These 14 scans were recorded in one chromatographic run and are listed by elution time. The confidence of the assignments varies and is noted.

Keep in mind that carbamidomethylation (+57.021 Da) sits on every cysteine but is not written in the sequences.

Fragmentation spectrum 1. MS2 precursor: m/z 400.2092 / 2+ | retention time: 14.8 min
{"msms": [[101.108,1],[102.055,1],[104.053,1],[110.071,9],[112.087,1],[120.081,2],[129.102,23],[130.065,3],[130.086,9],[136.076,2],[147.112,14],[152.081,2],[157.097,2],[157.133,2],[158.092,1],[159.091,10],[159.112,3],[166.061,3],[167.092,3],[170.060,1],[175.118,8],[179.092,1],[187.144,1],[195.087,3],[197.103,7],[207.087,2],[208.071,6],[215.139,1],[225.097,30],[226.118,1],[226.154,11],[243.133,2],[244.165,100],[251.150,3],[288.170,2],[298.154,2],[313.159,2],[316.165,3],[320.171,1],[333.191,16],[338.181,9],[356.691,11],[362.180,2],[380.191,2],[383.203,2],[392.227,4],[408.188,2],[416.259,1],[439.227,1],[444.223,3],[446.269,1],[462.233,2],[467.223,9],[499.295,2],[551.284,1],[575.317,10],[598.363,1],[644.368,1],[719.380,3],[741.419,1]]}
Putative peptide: SHLM[Oxidation]PAK - 55% or SHLM[Oxidation]APK - 5%
Neutral mass: 798.404 Da
Peak identities, taking the likeliest candidate:
y1+	147.112
y4+	462.233
y5+	575.317
y5++	288.170
y6++	356.691
b2+	225.097
b3+	338.181
y1-H2O+	129.102
y1-NH3+	130.086
y4-H2O+	444.223
b2-H2O+	207.087
b3-H2O+	320.171
a2+	197.103
K immonium	101.108
M immonium	104.053
H immonium	110.071

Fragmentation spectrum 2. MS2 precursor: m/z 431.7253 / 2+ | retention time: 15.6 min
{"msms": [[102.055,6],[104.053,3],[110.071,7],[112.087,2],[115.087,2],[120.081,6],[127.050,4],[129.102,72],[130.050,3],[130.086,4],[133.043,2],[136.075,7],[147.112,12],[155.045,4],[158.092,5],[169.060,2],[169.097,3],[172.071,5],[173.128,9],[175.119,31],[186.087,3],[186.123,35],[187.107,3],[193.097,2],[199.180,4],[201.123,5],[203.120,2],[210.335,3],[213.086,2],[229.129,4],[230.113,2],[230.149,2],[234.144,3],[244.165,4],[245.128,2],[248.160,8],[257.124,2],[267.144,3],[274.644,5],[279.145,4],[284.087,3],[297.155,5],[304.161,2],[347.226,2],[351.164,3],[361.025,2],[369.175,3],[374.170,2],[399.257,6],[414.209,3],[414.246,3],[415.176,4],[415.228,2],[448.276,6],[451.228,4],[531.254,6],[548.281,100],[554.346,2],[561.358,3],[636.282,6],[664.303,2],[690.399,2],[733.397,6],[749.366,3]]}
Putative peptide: not identified
Neutral mass: 861.436 Da

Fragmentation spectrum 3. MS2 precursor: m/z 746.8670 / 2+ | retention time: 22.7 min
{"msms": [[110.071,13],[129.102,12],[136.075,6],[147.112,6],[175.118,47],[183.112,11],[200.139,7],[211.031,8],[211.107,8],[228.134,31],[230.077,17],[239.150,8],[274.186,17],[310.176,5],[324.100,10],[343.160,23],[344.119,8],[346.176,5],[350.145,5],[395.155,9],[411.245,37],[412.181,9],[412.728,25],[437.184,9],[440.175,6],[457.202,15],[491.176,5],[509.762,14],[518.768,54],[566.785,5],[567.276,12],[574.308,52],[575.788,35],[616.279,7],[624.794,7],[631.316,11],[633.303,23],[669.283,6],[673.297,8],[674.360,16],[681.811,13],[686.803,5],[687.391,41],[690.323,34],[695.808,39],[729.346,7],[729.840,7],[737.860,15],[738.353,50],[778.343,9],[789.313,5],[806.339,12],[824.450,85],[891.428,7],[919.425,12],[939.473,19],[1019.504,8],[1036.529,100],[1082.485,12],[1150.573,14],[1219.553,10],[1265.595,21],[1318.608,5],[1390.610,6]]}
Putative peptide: unassigned
Neutral mass: 1491.719 Da

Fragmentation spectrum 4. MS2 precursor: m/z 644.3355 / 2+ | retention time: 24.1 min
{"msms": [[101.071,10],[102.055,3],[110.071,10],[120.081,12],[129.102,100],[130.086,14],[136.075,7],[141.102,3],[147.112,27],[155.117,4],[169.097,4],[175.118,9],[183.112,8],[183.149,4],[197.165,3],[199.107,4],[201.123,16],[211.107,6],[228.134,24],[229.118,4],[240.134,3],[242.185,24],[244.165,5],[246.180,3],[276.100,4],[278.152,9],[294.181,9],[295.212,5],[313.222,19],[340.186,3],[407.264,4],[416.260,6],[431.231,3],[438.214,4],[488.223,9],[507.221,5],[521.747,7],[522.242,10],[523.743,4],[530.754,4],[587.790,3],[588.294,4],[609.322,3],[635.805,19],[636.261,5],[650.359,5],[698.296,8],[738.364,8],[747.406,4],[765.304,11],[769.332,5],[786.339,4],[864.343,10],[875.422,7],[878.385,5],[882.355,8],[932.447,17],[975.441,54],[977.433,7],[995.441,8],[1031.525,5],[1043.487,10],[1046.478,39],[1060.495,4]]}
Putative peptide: unassigned
Neutral mass: 1286.656 Da
Part of the spectrum fits: EVQGHESDLFK, charge 2, m/z 644.81; its peaks: y1+ 147.112, b2+ 229.118, y2+ 294.181, y3+ 407.264, y5+ 609.322, y6+ 738.364, y7+ 875.422, b8+ 882.355, y8+ 932.447, b9+ 995.441

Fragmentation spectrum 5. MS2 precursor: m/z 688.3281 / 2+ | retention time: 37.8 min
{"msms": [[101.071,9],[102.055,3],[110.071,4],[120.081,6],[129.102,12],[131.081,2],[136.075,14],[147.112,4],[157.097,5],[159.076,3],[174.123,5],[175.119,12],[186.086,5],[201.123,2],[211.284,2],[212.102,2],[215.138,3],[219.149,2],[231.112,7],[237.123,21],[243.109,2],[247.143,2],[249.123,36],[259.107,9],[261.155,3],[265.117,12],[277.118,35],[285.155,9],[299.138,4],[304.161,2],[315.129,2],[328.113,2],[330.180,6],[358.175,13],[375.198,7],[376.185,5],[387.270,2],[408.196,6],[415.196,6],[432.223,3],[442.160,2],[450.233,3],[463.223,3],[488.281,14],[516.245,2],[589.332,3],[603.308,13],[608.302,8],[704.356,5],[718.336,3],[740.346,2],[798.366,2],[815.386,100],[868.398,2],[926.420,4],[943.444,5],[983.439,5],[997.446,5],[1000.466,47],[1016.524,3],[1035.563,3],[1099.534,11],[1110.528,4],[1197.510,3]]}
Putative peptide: no reliable match
Neutral mass: 1374.642 Da

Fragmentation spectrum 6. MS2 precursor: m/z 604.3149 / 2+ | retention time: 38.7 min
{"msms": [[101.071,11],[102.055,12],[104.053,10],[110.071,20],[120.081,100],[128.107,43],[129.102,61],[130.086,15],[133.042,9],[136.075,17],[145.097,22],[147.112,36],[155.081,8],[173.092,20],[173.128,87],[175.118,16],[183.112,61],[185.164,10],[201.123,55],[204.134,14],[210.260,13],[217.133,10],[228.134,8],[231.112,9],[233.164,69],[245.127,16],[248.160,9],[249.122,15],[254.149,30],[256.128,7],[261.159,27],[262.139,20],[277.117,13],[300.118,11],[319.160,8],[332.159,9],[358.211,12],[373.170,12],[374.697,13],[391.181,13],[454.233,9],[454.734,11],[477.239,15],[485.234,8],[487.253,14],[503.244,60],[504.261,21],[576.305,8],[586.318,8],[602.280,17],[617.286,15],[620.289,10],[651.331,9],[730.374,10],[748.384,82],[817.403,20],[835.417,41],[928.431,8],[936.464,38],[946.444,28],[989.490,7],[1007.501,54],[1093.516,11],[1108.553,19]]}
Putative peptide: unknown
Neutral mass: 1206.615 Da

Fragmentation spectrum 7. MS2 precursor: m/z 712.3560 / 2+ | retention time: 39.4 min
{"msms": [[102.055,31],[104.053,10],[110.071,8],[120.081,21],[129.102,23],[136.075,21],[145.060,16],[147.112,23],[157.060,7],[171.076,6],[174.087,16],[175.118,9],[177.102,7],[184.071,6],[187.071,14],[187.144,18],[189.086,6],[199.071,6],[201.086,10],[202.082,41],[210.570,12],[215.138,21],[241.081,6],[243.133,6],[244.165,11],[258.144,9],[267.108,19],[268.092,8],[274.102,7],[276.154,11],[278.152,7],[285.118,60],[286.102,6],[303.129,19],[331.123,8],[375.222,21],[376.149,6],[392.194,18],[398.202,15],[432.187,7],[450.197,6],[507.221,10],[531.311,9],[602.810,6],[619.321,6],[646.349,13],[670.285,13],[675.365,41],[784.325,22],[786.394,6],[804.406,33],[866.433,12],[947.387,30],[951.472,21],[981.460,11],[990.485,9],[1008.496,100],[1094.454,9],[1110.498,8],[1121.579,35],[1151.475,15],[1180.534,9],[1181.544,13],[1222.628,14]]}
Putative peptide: not identified
Neutral mass: 1422.697 Da

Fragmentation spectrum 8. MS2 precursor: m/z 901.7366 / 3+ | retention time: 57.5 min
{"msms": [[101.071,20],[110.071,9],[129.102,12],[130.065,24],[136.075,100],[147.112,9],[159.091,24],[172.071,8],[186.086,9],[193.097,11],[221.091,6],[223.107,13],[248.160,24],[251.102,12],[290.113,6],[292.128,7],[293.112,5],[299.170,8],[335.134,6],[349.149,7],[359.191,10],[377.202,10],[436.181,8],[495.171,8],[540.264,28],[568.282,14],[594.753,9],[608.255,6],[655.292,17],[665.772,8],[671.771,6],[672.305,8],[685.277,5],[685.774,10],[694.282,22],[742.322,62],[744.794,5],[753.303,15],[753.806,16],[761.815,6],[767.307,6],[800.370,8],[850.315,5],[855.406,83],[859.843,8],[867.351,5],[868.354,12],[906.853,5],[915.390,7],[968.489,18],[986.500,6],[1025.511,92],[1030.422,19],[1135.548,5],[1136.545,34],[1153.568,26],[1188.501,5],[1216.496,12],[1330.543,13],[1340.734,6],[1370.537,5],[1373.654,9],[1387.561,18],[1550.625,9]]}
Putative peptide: unidentified
Neutral mass: 2702.188 Da

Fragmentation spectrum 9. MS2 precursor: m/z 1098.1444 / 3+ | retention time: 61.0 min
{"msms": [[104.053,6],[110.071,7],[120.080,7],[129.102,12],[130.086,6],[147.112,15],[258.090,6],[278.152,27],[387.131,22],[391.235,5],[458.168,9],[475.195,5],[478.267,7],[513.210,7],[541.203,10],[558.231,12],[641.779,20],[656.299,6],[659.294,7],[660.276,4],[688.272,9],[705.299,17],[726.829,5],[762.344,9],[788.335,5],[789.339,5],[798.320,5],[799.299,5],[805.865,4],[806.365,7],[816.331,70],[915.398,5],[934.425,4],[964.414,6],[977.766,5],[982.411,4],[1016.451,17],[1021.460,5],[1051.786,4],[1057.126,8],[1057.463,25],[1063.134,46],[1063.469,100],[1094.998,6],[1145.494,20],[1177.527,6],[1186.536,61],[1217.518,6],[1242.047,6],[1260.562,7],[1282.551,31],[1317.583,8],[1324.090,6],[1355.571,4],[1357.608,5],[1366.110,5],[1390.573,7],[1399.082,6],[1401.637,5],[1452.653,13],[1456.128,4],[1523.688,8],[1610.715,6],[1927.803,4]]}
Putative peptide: no reliable match
Neutral mass: 3291.411 Da

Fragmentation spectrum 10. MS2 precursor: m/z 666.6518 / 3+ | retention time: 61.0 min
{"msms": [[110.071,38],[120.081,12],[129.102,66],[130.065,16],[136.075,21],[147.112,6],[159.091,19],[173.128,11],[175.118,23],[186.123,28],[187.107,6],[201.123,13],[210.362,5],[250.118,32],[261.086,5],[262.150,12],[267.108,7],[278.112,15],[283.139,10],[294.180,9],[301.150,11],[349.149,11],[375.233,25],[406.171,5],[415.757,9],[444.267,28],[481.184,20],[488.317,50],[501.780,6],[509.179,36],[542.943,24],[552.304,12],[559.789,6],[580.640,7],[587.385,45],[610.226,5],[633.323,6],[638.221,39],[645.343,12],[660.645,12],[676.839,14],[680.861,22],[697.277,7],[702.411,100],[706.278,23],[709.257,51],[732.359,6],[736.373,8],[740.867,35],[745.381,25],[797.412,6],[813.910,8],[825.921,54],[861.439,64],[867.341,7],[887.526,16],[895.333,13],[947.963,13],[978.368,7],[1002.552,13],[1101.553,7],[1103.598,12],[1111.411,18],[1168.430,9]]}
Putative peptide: no confident match
Neutral mass: 1996.934 Da

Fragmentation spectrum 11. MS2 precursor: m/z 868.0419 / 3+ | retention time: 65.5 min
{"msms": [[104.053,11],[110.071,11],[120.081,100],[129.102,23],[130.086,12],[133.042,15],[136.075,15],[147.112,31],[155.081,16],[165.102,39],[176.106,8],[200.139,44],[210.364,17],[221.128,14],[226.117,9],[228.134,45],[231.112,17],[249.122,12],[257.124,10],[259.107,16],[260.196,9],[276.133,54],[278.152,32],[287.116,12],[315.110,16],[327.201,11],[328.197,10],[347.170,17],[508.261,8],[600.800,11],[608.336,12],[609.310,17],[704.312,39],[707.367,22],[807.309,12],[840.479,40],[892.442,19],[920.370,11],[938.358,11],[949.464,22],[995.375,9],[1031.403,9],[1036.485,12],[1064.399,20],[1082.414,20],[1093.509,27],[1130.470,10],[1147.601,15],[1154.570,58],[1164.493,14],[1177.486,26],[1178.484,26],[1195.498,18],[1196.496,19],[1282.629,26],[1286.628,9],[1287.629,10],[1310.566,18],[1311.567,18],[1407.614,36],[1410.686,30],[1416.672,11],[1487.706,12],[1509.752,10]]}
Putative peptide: unknown
Neutral mass: 2601.104 Da

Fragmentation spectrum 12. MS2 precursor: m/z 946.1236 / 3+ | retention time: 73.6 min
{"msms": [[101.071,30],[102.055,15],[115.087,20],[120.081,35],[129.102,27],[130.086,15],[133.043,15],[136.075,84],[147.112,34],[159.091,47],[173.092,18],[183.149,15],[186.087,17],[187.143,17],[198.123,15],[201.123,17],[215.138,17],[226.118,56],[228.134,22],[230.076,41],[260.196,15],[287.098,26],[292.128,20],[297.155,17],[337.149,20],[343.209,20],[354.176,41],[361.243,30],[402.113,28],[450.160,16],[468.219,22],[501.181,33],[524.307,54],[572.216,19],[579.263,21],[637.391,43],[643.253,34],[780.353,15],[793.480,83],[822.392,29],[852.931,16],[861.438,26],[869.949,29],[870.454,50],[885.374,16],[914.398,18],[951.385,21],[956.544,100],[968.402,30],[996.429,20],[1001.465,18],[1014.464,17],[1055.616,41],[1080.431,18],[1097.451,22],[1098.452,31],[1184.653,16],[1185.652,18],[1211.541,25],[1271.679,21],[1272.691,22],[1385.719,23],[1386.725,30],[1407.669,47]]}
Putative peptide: NDGYGYANIEPQENSEVYGVLYTIK - 90%
Matched intensity: 59%; Cleavages seen: 16 of 24; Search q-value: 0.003; Neutral mass: 2835.349 Da
Peak identities:
y1+	147.112
y2+	260.196
y3+	361.243
y4+	524.307
y5+	637.391
y7+	793.480
y8+	956.544
y9+	1055.616
y10+	1184.653
y11+	1271.679
y12+	1385.719
b2+	230.076
b3+	287.098
b4+	450.160
b9+	968.402
b10+	1097.451
y1-H2O+	129.102
y1-NH3+	130.086
y15-H2O++	861.438
b9-NH3+	951.385
b10-NH3+	1080.431
int AN	186.087
int TI-CO	187.143
int PQ-CO	198.123
int TI	215.138
int PQ	226.118
int NI	228.134
int GYA	292.128
Q immonium	101.071
E immonium	102.055
Y immonium	136.075
y10+ isotope	1185.652
y11+ isotope	1272.691
y12+ isotope	1386.725

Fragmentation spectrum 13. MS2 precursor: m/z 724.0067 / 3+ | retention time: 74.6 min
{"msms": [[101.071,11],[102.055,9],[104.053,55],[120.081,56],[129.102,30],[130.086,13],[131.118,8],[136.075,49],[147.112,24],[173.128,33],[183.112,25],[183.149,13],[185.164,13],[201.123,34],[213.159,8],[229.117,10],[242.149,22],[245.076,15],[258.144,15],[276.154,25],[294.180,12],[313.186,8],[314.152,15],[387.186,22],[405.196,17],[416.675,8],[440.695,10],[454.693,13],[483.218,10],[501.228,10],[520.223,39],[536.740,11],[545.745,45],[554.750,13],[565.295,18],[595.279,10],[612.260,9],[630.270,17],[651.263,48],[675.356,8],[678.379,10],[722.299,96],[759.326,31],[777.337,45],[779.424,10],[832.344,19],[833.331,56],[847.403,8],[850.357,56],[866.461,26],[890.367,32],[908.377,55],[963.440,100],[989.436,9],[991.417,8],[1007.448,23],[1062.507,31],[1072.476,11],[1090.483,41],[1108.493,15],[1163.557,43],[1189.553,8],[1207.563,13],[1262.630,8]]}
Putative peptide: DYPYRCRPVLYYDFDK - 60%
Neutral mass: 2168.998 Da
Peak identities:
y1+	147.112
y6+	850.357
y7+	963.440
y8+	1062.507
b8+	1108.493
b8++	554.750
b9+	1207.563
y1-H2O+	129.102
y1-NH3+	130.086
y6-H2O+	832.344
y6-NH3+	833.331
y6-H2O++	416.675
b8-H2O+	1090.483
b8-H2O++	545.745
b9-H2O+	1189.553
b9-H2O++	595.279
F immonium	120.081
Y immonium	136.075

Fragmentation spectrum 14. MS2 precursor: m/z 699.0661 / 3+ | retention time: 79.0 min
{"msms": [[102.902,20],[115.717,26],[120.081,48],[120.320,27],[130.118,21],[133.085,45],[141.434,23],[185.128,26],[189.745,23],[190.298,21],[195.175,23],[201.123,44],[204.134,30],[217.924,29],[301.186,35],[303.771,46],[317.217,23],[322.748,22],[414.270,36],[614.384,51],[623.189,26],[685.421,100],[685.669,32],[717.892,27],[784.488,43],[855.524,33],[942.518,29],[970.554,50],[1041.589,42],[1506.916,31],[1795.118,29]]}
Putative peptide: no reliable match
Neutral mass: 2094.176 Da

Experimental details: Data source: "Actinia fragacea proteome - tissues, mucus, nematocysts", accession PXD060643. Material from Actinia fragacea was analysed. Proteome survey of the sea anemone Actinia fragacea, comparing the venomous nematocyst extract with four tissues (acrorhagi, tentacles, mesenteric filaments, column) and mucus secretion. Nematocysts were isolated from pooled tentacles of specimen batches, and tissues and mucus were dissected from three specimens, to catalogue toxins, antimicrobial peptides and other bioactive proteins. Conditions of this sample: material: nematocysts; extract: SDT buffer protein extract, trypsin digest. Digest: trypsin. The instrument was Q Exactive HF.